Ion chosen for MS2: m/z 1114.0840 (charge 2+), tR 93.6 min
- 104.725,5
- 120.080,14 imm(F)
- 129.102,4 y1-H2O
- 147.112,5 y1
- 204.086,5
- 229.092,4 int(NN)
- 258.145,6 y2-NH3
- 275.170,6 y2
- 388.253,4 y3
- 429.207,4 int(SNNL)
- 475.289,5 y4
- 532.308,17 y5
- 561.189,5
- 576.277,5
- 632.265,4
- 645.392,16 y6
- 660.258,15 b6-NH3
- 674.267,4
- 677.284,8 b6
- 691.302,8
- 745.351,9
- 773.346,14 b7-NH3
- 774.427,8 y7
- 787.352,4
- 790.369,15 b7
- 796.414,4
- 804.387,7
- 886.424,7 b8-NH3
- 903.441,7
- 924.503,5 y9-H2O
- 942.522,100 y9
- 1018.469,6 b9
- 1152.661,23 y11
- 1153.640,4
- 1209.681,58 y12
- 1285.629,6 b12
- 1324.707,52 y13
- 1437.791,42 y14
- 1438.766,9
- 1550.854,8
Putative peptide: VDFSNNLLDGPIPAELGSLQK (confidence 99%)
Chemical formula: C99H159N25O33; Precursor mass error: +0.1 ppm; Explained intensity: 83%; Source protein: Uncharacterized protein (AXG93_1864s1120, A0A176WR33); Species: Marchantia polymorpha; Neutral mass: 2226.153 Da

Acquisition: Taxonomy: Marchantia polymorpha. Sample details: run type: fraction series; material: thallus with rhizoids; pooled conditions: Tak-1, Tak-2, Mpfer-1, Mpmri-1; extract: strong cation exchange fractionation; fraction: SCX fraction 6. Protease for the digest: trypsin. The instrument was Q Exactive Plus, and the fragmentation method was HCD.